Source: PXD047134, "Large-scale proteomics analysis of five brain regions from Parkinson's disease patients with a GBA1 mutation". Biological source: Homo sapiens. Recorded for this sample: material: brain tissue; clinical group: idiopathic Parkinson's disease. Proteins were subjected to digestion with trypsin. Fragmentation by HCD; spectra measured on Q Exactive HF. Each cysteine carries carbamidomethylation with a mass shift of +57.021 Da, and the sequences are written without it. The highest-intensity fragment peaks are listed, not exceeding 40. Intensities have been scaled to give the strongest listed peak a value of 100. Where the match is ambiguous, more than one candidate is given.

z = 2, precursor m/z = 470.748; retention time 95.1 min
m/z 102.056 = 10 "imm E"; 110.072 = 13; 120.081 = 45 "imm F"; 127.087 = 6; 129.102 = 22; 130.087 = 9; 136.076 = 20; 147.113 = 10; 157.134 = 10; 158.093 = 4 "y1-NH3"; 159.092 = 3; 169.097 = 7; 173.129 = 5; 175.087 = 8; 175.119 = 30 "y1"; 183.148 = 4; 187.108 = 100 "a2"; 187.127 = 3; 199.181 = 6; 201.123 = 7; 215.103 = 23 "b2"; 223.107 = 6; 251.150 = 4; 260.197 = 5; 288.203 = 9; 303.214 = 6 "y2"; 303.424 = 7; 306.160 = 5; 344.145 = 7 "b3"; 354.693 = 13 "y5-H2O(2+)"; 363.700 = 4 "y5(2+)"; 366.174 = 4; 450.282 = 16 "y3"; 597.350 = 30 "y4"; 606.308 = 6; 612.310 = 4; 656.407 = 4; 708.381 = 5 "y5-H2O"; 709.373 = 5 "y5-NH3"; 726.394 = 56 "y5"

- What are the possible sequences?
  DVEFFKR 0.99